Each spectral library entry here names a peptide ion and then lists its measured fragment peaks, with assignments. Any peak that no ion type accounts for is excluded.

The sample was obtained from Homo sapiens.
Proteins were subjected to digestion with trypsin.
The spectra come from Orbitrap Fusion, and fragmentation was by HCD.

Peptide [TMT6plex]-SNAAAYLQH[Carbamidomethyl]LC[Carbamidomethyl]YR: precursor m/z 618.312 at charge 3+
136.075 9999 (imm Y)
158.092 492 (y(1)-17)
175.119 2399 (y(1))
230.170 7584 (whole tag)
280.175 438 (int(H[Carbamidomethyl]L-28))
308.170 1012 (int(H[Carbamidomethyl]L))
317.201 567 (b(1))
321.156 443 (y(2)-17)
338.183 471 (y(2))
403.190 1387 (y(5)^2)
431.242 987 (b(2))
436.228 501 (int(LQH[Carbamidomethyl]))
458.710 805 (y(6)-17^2)
474.287 518 (a(3))
498.212 1725 (y(3))
502.281 3616 (b(3))
545.323 865 (a(4))
573.317 4699 (b(4))
611.295 3233 (y(4))
644.354 7875 (b(5))
779.425 1046 (a(6))
788.356 518 (y(5)-17)
805.376 2851 (y(5))
807.417 3605 (b(6))
916.399 1108 (y(6)-17)
920.503 1199 (b(7))
933.433 1969 (y(6))
1046.516 1241 (y(7))
1048.558 892 (b(8))
1209.578 545 (y(8))
1280.619 507 (y(9))
ID confidence: good

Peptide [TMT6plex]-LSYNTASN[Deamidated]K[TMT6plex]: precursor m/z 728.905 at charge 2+
230.169 9999 (whole tag)
315.258 1992 (a(1))
343.253 2788 (b(1))
376.275 6650 (y(1))
402.287 316 (a(2))
430.286 1927 (b(2))
491.298 1276 (y(2))
565.354 650 (a(3))
578.338 1185 (y(3))
593.348 913 (b(3))
649.371 1063 (y(4))
679.396 496 (a(4))
707.387 1643 (b(4))
719.897 887 (parent-18^2)
750.420 761 (y(5))
780.444 688 (a(5))
808.439 1393 (b(5))
847.433 334 (y(6)-17)
851.477 297 (a(6))
864.460 937 (y(6))
879.473 947 (b(6))
966.508 675 (b(7))
1027.523 606 (y(7))
1081.538 2351 (b(8))
1114.555 1559 (y(8))
ID confidence: firm